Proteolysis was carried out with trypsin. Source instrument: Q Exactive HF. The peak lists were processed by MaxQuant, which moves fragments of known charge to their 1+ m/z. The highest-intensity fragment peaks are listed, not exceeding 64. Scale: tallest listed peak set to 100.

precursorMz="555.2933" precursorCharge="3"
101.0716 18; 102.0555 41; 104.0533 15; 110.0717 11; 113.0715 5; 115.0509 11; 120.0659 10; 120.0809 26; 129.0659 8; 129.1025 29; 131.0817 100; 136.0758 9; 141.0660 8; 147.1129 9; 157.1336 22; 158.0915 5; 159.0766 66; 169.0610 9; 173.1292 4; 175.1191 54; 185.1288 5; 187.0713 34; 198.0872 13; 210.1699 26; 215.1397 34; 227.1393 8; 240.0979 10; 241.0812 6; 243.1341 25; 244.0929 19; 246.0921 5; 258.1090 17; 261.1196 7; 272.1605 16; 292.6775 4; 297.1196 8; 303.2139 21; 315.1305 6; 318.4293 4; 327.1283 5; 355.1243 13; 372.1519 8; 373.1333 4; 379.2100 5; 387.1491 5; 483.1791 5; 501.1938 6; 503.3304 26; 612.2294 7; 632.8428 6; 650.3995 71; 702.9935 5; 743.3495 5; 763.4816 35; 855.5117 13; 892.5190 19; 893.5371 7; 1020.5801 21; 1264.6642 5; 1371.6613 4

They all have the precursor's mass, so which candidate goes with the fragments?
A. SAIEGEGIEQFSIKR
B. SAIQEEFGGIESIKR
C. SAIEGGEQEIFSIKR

SAIEGGEQEIFSIKR, choice C. Series b and y, matched ions: 7 for A, 7 for B and 9 for C.

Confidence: 99%
Assigned peaks:
| m/z | ion |
|---|---|
| 101.0716 | imm Q |
| 102.0555 | imm E |
| 115.0509 | internal GG |
| 120.0809 | imm F |
| 131.0817 | a2 |
| 141.0660 | b2-H2O |
| 157.1336 | internal AI-CO |
| 158.0915 | y1-NH3 |
| 159.0766 | b2 |
| 169.0610 | internal EG-H2O |
| 175.1191 | y1 |
| 185.1288 | internal AI |
| 187.0713 | internal EG |
| 215.1397 | internal IE-CO |
| 240.0979 | internal EQ-H2O |
| 243.1341 | internal IE |
| 244.0929 | internal EGG |
| 258.1090 | internal EQ |
| 272.1605 | b3 |
| 297.1196 | internal GEQ-H2O |
| 303.2139 | y2 |
| 315.1305 | internal GEQ |
| 372.1519 | internal GGEQ |
| 373.1333 | internal EGGE |
| 387.1491 | internal EQE |
| 503.3304 | y4 |
| 650.3995 | y5 |
| 763.4816 | y6 |
| 892.5190 | y7 |
| 1020.5801 | y8 |